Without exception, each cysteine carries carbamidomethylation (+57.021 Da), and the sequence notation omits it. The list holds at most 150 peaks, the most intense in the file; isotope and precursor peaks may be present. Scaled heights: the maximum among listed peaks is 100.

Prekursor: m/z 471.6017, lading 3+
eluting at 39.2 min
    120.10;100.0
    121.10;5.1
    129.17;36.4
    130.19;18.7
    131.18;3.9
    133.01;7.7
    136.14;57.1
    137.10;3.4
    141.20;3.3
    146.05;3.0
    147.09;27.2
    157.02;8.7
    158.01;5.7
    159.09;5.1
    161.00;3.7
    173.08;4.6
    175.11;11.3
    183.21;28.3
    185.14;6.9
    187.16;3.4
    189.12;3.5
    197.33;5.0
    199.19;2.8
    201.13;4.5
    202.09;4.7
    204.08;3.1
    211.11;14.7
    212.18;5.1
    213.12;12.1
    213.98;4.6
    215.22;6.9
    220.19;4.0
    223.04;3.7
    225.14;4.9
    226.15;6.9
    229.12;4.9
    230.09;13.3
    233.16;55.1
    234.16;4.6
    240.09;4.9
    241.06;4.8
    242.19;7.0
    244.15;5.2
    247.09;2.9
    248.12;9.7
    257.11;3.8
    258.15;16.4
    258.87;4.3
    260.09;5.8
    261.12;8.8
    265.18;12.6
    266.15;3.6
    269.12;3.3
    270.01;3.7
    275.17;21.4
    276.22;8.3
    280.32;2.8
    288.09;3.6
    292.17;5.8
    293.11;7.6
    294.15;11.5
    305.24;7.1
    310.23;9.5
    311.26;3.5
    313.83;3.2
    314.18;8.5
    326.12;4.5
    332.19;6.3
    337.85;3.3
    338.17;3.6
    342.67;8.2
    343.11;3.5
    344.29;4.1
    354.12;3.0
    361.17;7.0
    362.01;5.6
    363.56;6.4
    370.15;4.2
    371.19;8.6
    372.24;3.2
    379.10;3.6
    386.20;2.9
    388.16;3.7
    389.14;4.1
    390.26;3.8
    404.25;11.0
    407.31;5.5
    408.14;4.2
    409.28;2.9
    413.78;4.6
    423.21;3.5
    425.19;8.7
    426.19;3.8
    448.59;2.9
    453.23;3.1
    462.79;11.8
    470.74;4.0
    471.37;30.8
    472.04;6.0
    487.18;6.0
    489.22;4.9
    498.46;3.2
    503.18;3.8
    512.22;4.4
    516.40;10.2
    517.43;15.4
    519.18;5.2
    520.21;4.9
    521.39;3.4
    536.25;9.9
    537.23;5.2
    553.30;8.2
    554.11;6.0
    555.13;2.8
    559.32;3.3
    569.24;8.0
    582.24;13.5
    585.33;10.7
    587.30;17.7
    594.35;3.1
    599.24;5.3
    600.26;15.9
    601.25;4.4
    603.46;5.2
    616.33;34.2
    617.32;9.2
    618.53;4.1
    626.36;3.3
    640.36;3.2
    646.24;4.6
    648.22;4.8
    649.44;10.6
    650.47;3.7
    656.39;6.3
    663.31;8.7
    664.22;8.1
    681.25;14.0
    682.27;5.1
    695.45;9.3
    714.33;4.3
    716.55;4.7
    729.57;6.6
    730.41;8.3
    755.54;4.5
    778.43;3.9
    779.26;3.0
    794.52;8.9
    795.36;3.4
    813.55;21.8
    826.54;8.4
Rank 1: HHSPGAPIVLVGTK 0.99
PTMs: none; Molecular formula: C64H105N19O17; Calculated monoisotopic mass: 1411.7936 Da; Precursor error: -7.3 ppm; Bond coverage: 9 of 13; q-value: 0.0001; Protein's organism: Prymnesium parvum; Measured neutral mass: 1411.783 Da; Order not fixed by the main ion series: S3-A6
Fragment annotation: 129.17 is y_1-H2O | 147.09 is y_1 | 230.09 is b_4^2 or y_2-H2O | 248.12 is y_2 | 275.17 is b_2 | 294.15 is b_6^2 | 305.24 is y_3 | 342.67 is b_7^2 | 404.25 is y_4 | 517.43 is y_5 | 569.24 is b_6-H2O | 587.30 is b_6 | 616.33 is y_6 | 617.32 is y_6 13C | 729.57 is y_7 | 826.54 is y_8

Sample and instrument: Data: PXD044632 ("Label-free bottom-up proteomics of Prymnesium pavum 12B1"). The specimen is from Prymnesium parvum. Proteins were cut into peptides with trypsin. These are HCD spectra acquired on Orbitrap Fusion. Low-resolution MS/MS; allow 0.5 m/z on fragment masses.